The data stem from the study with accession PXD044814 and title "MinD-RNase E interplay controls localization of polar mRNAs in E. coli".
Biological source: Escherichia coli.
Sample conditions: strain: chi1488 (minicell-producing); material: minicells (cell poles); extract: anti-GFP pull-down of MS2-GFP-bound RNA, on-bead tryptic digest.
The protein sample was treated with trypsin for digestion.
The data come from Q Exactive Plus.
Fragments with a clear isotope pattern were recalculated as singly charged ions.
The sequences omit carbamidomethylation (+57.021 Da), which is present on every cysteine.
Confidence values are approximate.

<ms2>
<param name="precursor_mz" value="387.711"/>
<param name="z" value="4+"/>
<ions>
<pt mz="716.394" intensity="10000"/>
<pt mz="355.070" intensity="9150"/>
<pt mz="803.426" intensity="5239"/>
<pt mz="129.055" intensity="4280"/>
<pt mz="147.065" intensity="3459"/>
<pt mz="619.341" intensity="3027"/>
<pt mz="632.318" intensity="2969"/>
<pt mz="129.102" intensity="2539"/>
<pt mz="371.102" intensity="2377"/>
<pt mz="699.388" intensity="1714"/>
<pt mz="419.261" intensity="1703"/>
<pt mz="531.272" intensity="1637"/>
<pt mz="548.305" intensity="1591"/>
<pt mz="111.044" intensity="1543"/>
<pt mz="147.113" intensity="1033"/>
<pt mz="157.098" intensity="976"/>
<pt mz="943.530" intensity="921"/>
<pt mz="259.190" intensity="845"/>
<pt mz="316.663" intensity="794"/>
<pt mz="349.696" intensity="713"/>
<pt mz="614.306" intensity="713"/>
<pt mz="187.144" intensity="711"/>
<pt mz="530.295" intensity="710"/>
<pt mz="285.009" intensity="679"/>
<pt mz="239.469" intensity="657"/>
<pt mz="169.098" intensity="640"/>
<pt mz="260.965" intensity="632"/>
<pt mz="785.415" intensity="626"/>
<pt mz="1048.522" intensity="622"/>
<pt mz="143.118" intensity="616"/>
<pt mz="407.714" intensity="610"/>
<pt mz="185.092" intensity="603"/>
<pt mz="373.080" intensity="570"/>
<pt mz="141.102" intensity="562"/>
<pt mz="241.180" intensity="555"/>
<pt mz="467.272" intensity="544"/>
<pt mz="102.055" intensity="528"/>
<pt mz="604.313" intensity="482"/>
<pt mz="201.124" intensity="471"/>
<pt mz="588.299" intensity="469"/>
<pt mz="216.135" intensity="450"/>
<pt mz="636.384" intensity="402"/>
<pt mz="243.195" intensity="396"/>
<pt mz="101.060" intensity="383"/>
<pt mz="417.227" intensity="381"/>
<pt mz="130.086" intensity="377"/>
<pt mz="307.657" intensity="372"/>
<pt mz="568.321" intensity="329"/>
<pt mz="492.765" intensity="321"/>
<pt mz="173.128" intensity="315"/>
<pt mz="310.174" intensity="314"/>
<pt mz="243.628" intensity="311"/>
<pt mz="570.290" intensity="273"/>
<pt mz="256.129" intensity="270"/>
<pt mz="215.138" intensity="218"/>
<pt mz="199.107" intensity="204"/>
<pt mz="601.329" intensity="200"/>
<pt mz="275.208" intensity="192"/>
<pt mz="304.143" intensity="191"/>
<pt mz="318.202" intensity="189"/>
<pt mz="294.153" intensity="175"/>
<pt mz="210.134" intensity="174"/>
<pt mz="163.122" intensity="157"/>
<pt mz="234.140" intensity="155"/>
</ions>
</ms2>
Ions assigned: 147.113 [y1 +K]; 275.208 [y2 +K]; 419.261 [y4 +GS]; 210.134 [y4++]; 548.305 [y5 +E]; 619.341 [y6 +A]; 310.174 [y6++]; 716.394 [y7 +P]; 239.469 [y7+++]; 803.426 [y8 +S]; 304.143 [b2 +M[+15.9949]R]; 417.227 [b3 +L]; 531.272 [b4 +N]; 632.318 [b5 +T]; 316.663 [b5++]; 129.102 [y1-H2O]; 130.086 [y1-NH3]; 530.295 [y5-H2O]; 601.329 [y6-H2O]; 349.696 [y7-H2O++]; 785.415 [y8-H2O]; 467.272 [b4-CH4SO]; 568.321 [b5-CH4SO]; 614.306 [b5-H2O]; 307.657 [b5-H2O++]; 407.714 [b7-H2O++]; 141.102 [int(PA-CO)]; 157.098 [int(SP-CO)]; 169.098 [int(PA)]; 173.128 [int(LS-CO)]; 185.092 [int(SP)]; 187.144 [int(TL-CO)]; 201.124 [int(LS)]; 215.138 [int(TL)]; 216.135 [int(SK)]; 256.129 [int(SPA)]; 570.290 [int(PAEGSK)]; 102.055 [imm E]
Candidate sequences: {"M[+15.9949]RLNTLSPAEGSKK": "99%"}
Calculated mass: 1546.8137 Da
Explained intensity: 58%
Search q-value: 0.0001
Species: Escherichia coli